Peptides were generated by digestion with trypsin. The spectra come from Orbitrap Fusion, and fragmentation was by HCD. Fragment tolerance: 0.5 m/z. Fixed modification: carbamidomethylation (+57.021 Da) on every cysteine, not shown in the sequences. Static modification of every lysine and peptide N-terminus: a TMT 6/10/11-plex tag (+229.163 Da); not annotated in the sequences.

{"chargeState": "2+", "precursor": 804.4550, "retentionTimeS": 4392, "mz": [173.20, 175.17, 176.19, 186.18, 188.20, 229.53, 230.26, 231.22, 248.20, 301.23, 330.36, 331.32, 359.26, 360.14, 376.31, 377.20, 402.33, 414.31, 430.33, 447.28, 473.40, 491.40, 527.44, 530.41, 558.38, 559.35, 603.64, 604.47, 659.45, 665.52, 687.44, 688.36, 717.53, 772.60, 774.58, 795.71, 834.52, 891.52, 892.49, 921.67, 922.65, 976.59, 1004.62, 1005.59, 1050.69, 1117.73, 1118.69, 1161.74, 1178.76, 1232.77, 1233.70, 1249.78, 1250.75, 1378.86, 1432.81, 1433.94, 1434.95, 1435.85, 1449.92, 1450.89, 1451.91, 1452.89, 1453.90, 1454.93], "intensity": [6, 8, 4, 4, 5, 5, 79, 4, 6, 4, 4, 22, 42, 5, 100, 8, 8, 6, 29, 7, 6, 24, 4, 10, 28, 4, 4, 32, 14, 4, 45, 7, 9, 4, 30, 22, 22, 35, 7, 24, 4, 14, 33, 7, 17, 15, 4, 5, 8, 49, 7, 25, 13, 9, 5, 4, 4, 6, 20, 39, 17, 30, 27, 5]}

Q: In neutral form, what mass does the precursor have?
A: 1606.895 Da, from (m/z − 1.00728) × 2.

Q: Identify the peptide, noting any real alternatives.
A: EAQEFGILDK 99%

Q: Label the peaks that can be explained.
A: a1 (331.32); b1 (359.26); b1 isotope (360.14); y1 (376.31); y1 isotope (377.20); a2 (402.33); b2 (430.33); y2-H2O (473.40); y2 (491.40); a3 (530.41); b3 (558.38); b3 isotope (559.35); y3 (604.47); a4 (659.45); b4 (687.44); b4 isotope (688.36); y4 (717.53); y5 (774.58); precursor-H2O^2 (795.71); b5 (834.52); b6 (891.52); b6 isotope (892.49); y6 (921.67); y6 isotope (922.65); a7 (976.59); b7 (1004.62); b7 isotope (1005.59); y7 (1050.69); b8 (1117.73); b8 isotope (1118.69); y8-NH3 (1161.74); y8 (1178.76); b9 (1232.77); b9 isotope (1233.70); y9 (1249.78); y9 isotope (1250.75)

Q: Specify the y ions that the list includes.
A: y1, y2, y3, y4, y5, y6, y7, y8 and y9.